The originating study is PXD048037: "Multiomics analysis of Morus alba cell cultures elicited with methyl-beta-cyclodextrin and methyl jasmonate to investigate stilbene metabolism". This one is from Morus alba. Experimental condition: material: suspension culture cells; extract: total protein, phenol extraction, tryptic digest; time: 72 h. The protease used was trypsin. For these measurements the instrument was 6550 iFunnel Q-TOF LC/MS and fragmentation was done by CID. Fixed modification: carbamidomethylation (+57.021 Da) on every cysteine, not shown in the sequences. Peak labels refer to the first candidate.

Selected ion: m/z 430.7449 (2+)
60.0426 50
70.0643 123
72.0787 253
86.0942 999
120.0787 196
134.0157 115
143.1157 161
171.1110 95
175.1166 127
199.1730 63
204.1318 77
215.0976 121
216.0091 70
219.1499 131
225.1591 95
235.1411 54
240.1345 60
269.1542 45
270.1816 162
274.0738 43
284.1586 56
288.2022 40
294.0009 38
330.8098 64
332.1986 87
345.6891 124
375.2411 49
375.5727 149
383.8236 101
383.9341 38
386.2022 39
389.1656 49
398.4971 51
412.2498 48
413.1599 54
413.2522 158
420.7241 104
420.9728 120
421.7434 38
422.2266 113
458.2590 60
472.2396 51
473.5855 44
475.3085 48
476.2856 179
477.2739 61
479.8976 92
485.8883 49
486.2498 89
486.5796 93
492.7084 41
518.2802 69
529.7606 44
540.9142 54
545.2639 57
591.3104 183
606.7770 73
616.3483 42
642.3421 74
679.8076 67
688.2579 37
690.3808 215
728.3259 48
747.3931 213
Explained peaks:
72.0787: Imm-V
86.0942: Imm-L/I
143.1157: a2
171.1110: b2
175.1166: y1
270.1816: b3
288.2022: y2
345.6891: y6++
375.2411: y3
421.7434: prec-H2O++
422.2266: prec-NH3++
458.2590: a5
476.2856: y4
486.2498: b5
591.3104: y5
690.3808: y6
747.3931: y7
Rank 1: IGVDTSLR
ID confidence: almost certain
Modified residues: none; Formula: C36H65N11O13; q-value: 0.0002; Residues the ladder does not order: none